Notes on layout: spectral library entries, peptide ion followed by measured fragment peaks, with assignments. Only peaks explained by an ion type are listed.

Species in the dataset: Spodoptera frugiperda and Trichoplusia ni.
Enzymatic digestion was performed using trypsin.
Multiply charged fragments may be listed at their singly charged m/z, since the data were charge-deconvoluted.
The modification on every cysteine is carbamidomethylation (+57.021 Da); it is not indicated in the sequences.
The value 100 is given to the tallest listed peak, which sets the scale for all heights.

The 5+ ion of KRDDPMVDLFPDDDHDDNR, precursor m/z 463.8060
[110.071, 9](imm H) [120.081, 100](imm F) [175.119, 10](y1) [185.092, 4](int. DP-CO) [213.086, 4](int. DP) [272.135, 4](y2-NH3) [289.161, 26](y2) [404.188, 5](y3)
[443.667, 4](y7++) [515.254, 9](b4) [519.214, 6](y4) [656.273, 12](y5) [743.351, 9](b6) [771.297, 6](y6) [842.419, 4](b7) [957.444, 30](b8)
[1001.354, 15](y8) [1042.538, 4](a9) [1070.528, 5](b9) [1080.396, 5](y9-H2O) [1098.406, 34](y9)
Certainty: high, 99%